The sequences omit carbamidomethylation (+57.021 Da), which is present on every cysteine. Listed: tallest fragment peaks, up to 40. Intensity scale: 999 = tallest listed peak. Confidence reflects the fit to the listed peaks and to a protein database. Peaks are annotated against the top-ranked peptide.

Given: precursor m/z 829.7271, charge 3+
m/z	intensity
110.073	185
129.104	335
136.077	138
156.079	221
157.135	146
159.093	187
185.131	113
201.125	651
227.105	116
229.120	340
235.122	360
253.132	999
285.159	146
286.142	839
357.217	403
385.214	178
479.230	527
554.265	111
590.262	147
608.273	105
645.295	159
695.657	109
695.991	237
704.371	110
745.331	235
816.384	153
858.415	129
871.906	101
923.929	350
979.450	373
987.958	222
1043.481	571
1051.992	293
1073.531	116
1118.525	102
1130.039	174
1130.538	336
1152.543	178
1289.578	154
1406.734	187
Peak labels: 156.079 -> y1, 253.132 -> y2, 479.230 -> y4, 608.273 -> y5, 745.331 -> y6, 858.415 -> y7, 1152.543 -> y9, 1289.578 -> y10, 645.295 -> y10(2+), 816.384 -> y13(2+), 923.929 -> y15(2+), 987.958 -> y16(2+), 1051.992 -> y17(2+), 1130.039 -> y19(2+), 229.120 -> b2, 286.142 -> b3, 385.214 -> b4, 235.122 -> y2-H2O, 590.262 -> y5-H2O, 871.906 -> y14-NH3(2+), 979.450 -> y16-NH3(2+), 1043.481 -> y17-NH3(2+), 201.125 -> a2, 357.217 -> a4, 227.105 -> int. EP, 285.159 -> int. GVQ, 110.073 -> immonium H, 136.077 -> immonium Y, 159.093 -> immonium W, 1130.538 -> y19(2+) 13C
Top candidate: N[Deamidated]LGVQQSQGWVHYMIHEPEPH
Match probability: 99%
PTMs: deamidation on N1
Calculated monoisotopic mass: 2486.1437 Da
Protein's organism: Homo sapiens
Precursor neutral mass: 2486.159 Da
Order not shown by the fragments: N1-L2, S7-Q8, G9-V11, Y13-M14, P18-E19

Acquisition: Taxonomy: Homo sapiens. Fragmentation type: HCD.